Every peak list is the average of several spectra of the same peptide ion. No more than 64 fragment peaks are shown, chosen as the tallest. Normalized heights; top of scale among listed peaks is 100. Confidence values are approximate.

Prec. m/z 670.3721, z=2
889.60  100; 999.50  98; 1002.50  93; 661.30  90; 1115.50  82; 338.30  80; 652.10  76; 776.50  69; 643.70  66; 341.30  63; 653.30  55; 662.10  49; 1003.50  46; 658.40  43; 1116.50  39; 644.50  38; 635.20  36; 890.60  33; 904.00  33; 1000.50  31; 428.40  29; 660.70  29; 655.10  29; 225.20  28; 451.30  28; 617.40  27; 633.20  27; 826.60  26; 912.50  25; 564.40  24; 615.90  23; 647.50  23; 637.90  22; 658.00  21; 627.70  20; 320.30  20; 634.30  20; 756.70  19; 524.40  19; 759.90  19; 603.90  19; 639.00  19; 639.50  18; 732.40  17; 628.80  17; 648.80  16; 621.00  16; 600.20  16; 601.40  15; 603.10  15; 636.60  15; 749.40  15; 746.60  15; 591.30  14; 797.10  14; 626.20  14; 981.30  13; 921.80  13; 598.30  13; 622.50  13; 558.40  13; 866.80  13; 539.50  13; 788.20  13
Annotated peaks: {"y3": 341.30, "y4": 428.40, "y5": 591.30, "y7": 776.50, "y8": 889.60, "y9": 1002.50, "y10 2+": 558.40, "b2": 225.20, "b3": 338.30, "b4": 451.30, "b5": 564.40, "b7": 749.40, "b8": 912.50, "b9": 999.50, "b3-H2O": 320.30, "b7-NH3": 732.40, "p-H2O 2+": 661.30, "y8 isotope": 890.60, "b9 isotope": 1000.50, "y9 isotope": 1003.50}
Hits:
#1 SHLLLNAYSPPK, firm, 99%
Modified residues: none
Chemical formula: C62H98N16O17
Bonds covered: 7 of 11
Taxon: Schizosaccharomyces pombe
Order not shown by the fragments: S1-H2, N6-A7, P10-K12

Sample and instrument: Organism of origin: Schizosaccharomyces pombe. MS/MS fragmentation: CID. Fragment masses are of low resolution, good to about 0.5 m/z.